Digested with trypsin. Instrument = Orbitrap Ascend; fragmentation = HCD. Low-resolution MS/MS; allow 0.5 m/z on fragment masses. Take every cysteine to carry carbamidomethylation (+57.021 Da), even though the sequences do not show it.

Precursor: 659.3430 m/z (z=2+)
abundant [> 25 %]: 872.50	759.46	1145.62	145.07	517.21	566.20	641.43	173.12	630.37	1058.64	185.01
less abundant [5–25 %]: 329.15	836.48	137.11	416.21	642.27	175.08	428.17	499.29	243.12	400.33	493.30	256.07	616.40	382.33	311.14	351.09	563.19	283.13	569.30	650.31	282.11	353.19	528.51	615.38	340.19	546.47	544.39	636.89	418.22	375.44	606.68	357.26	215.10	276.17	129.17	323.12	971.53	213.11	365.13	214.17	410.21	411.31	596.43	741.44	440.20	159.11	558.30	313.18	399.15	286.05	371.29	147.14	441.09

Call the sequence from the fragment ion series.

The precursor, m/z 659.3430 with charge state 2+, has neutral mass 1316.671 Da.

y fragments, read from the C-terminus, starting with one water and one proton (19.018):
y? 256.07: +237.05 = an unresolved gap
y? 416.21: +160.14 = C(+57.02)
y? 517.21: +101.00 = T
y? 630.37: +113.16 = L/I
y? 759.46: +129.09 = E
y? 872.50: +113.04 = L/I
y? 971.53: +99.03 = V
y? 1058.64: +87.11 = S
y? 1145.62: +86.98 = S
Last y ion to whole peptide (MH+): 172.06 = a gap consistent with A + T, or D + G

The steps fix <gap 172.06>SSVLELTC<gap 237.05>, where a mass stands for residues that they leave open. Any L could be I.

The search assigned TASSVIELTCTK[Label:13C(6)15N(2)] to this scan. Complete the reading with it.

- TA: calculated 172.085, observed 172.06
- TK[Label:13C(6)15N(2)]: calculated 237.157, observed 237.05
Calculated mass 1316.674 Da; observed 1316.671 Da.

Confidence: very strong
Explained peaks:
- 256.07: y2
- 416.21: y3
- 517.21: y4
- 630.37: y5
- 759.46: y6
- 872.50: y7
- 971.53: y8
- 1058.64: y9
- 1145.62: y10
- 173.12: b2
- 137.11: y1-H2O
- 499.29: y4-H2O
- 741.44: y6-H2O
- 329.15: b4-H2O
- 428.17: b5-H2O
- 145.07: a2
- 418.22: a5
- 650.31: precursor-H2O++